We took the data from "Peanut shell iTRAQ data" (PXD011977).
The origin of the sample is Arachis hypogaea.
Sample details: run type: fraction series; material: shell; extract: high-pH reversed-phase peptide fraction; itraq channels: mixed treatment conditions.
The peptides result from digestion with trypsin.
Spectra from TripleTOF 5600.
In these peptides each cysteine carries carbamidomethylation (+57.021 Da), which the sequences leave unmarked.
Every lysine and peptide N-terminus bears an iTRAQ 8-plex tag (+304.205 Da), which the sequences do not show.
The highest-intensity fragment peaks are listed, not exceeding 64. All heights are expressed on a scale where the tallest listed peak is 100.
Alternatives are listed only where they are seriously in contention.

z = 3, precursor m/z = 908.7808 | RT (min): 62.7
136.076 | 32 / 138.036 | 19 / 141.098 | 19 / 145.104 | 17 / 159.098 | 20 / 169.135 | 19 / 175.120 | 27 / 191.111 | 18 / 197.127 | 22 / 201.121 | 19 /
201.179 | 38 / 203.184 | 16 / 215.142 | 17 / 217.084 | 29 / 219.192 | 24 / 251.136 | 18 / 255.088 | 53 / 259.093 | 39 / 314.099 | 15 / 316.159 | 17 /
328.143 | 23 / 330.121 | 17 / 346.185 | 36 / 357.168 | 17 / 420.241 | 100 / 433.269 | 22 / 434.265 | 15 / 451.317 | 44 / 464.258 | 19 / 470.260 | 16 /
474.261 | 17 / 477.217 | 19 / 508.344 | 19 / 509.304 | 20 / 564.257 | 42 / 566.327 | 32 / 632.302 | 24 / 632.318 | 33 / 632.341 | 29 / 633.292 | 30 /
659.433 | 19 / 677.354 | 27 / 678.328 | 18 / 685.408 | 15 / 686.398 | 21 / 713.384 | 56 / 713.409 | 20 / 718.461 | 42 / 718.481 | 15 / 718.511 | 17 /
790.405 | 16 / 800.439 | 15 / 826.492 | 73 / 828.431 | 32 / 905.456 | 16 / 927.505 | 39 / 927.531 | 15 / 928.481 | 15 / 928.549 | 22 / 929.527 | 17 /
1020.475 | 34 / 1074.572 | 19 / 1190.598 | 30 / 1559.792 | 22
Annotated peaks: {"y1+": 175.120, "y3+": 346.185, "y4+": 477.217, "y5+": 564.257, "y8+": 905.456, "y9+": 1020.475, "y11+": 1190.598, "b2+": 509.304, "b3+": 566.327, "b4+": 713.384, "b5+": 826.492, "b6+": 927.531, "b7+": 1074.572}
Possible sequences:
* GFGFITFDSEEAVDDLLSMGNR: 99%
Elemental formula: C113[13C]7H182N29[15N]O40S | Calculated mass: 2723.3056 Da | Precursor mass error: +5.5 ppm | Explained intensity: 25% | Backbone bonds with an ion: 13 of 21 | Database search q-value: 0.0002